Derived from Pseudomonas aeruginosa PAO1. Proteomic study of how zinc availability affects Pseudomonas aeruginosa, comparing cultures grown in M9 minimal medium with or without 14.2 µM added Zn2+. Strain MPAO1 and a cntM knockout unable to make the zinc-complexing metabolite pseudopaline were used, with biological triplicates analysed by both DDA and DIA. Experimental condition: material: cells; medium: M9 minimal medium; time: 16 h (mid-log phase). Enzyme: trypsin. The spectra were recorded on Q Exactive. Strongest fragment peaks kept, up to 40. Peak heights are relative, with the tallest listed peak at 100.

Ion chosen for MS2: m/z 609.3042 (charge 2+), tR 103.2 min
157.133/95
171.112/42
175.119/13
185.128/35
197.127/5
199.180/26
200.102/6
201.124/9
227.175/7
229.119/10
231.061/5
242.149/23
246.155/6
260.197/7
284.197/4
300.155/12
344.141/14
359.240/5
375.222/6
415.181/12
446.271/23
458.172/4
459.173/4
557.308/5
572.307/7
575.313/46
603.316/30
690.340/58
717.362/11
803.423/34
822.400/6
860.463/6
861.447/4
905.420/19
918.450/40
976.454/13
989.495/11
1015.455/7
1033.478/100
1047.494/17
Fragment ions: 175.119 = y1 | 246.155 = y2 | 359.240 = y3 | 446.271 = y4 | 575.313 = y5 | 690.340 = y6 | 803.423 = y7 | 918.450 = y8 | 1033.478 = y9 | 185.128 = b2 | 300.155 = b3 | 415.181 = b4 | 557.308 = y5-H2O | 157.133 = a2 | 201.124 = internal SL | 229.119 = internal LD | 231.061 = internal DD | 459.173 = internal DDLD
Hits:
* ALDDLDESLAR: 99%
Molecular formula: C50H84N14O21
Share of listed intensity explained: 65%
Backbone bonds with an ion: 9 of 10
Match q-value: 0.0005